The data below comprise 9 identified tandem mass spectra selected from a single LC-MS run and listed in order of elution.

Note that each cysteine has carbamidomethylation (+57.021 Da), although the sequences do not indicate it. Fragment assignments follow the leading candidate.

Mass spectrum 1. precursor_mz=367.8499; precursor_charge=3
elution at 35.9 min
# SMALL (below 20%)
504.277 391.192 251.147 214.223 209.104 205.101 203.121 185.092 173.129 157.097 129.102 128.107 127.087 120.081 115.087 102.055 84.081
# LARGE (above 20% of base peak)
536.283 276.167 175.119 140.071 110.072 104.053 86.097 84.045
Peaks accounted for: immonium L/I at 86.097; immonium H at 110.072; y2 at 276.167; immonium E-H2O at 84.045; y1 at 175.119; immonium M at 104.053; y3 at 391.192; y4 at 504.277; a1 at 102.055
Ranking:
1. ETMVHLDTR [very high]
Mods: none
Precursor error: -0.5 ppm
Measured neutral mass: 1100.528 Da

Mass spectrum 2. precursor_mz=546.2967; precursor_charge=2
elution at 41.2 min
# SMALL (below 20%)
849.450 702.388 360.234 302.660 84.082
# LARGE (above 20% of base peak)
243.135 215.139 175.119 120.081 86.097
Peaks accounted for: immonium L/I at 86.097; a2 at 215.139; immonium F at 120.081; y1 at 175.119; b2 at 243.135; y3 at 360.234; y7 at 702.388; y8 at 849.450; immonium K-NH3 at 84.082
Ranking:
1. LEFGVADGKR [high]
Mods: none
Precursor error: +1.6 ppm
Measured neutral mass: 1090.579 Da

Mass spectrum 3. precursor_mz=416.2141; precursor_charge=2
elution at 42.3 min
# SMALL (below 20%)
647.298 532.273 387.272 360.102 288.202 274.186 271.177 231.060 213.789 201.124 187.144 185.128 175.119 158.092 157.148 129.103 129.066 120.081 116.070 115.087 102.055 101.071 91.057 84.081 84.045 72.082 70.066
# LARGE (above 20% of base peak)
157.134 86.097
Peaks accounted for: immonium L/I at 86.097; a2 at 157.134; y1 at 175.119; y5 at 647.298; y2 at 288.202; b2 at 185.128; internal DDE at 360.102; y1-NH3 at 158.092; y4 at 532.273; y2-NH3 at 271.177; immonium E-H2O at 84.045; internal DD at 231.060; immonium E at 102.055
Ranking:
1. ALDDELR [high]
Mods: none
Precursor error: +0.3 ppm
Measured neutral mass: 830.414 Da

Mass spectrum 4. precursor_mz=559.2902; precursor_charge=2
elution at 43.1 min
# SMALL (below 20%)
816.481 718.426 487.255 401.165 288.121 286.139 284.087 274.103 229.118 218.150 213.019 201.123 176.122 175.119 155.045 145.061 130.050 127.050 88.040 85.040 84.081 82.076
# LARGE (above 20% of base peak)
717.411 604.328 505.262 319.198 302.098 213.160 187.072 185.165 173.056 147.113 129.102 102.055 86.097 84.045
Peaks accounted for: b3 at 302.098; b2 at 173.056; immonium E at 102.055; y5 at 505.262; y7 at 717.411; immonium L/I at 86.097; y6 at 604.328; internal VL-CO at 185.165; y3 at 319.198; immonium E-H2O at 84.045; internal GE at 187.072; internal VL at 213.160; y1-H2O at 129.102; y1 at 147.113; y2 at 218.150; a3 at 274.103; b3-H2O at 284.087; a2 at 145.061; internal EV at 229.118; b4 at 401.165; internal GEV at 286.139; y8 at 816.481; internal GET at 288.121; immonium K-NH3 at 84.081; y2-NH3 at 201.123; b2-H2O at 155.045; y5-H2O at 487.255; a1 at 88.040
Ranking:
1. DGEVLVGETAK [very high]
Mods: none
Precursor error: -0.4 ppm
Measured neutral mass: 1116.566 Da

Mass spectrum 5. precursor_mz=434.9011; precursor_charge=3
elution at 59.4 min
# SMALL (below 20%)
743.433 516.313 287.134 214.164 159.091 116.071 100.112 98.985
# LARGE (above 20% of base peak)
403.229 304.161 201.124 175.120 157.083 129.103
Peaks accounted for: y1 at 175.120; y3 at 403.229; y2 at 304.161; internal SL at 201.124; y4 at 516.313; y2-NH3 at 287.134
Ranking:
1. KVESLDDLVER [high]
Mods: none
Precursor error: -0.9 ppm
Measured neutral mass: 1301.681 Da

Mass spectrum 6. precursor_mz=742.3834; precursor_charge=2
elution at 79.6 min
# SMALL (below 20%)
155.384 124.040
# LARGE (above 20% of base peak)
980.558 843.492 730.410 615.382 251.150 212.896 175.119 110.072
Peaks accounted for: y1 at 175.119; immonium H at 110.072; y6 at 730.410; y5 at 615.382; y7 at 843.492; y8 at 980.558; internal LH at 251.150
Ranking:
1. GM[Oxidation]GELHLDILVDR [high]
Mods: oxidation on M2
Precursor error: +1.5 ppm
Measured neutral mass: 1482.752 Da

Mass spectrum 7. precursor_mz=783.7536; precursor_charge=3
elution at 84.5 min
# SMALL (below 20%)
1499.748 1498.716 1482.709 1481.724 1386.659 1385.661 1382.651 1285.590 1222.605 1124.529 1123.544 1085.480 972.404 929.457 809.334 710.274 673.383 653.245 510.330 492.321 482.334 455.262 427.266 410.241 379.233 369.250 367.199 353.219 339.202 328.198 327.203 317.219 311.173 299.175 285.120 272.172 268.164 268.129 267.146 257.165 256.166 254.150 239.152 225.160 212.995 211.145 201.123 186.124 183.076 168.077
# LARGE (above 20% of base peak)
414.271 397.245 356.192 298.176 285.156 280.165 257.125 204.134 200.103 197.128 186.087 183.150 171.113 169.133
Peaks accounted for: y4 at 414.271; y2 at 204.134; b4 at 356.192; internal QGV at 285.156; internal PVT at 298.176; internal PVT-H2O at 280.165; b2 at 171.113; internal AQG at 257.125; y4-NH3 at 397.245; b3 at 299.175; y11 at 1123.544; a4 at 328.198; y14-NH3 at 1481.724; internal PVTVL at 510.330; y2-H2O at 186.124; internal GVPV at 353.219; y13 iso1 at 1386.659; y13 at 1385.661; a5 at 427.266; y3 at 317.219; y9 at 929.457; y12 at 1222.605; b5 at 455.262; internal GVP at 254.150; internal PIG at 268.164
Ranking:
1. VAQGVPVTVLYVGHGDDEVPIGK [very high]
Mods: none
Precursor error: +0.6 ppm
Measured neutral mass: 2348.239 Da

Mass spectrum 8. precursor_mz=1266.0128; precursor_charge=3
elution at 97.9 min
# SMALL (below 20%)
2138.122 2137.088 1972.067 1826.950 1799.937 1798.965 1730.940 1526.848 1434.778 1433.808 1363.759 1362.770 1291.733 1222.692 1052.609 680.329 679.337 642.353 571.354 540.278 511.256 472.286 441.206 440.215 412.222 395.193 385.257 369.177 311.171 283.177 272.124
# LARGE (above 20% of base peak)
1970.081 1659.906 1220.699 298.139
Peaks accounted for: y12 at 1220.699; y17 at 1659.906; y21 at 1970.081; internal APE at 298.139; internal APAA at 311.171; y13 at 1291.733; internal PEAAA at 440.215; b19 at 1826.950; y10 at 1052.609; internal AAPE at 369.177; y14 at 1362.770; y18 at 1730.940; a19 at 1798.965; y5 at 571.354; internal AAE at 272.124; b5 at 642.353; y15 at 1433.808; y4 at 472.286; y3 at 385.257
Ranking:
1. IRKEDVLTAAEAASAAASAPAAAPEAAAPAPAALEVSPLR [high]
Mods: none
Precursor error: -0.0 ppm
Measured neutral mass: 3795.017 Da

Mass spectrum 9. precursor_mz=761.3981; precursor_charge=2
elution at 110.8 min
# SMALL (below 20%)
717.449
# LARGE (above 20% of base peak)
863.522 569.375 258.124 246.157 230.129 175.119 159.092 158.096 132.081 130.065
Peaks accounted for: immonium W at 159.092; y5 at 569.375; a2 at 230.129; y1 at 175.119; y7 at 863.522; y2 at 246.157; b2 at 258.124
Ranking:
1. WATDANFFPIIAR [high]
Mods: none
Precursor error: +2.7 ppm
Measured neutral mass: 1520.782 Da

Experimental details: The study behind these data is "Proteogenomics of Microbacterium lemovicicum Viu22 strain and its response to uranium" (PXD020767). This sample is of Microbacterium sp. LEw-1055 origin. Recorded for this sample: strain: Viu22. Protein digestion was performed with trypsin. Mass spectrometer used: Q Exactive HF.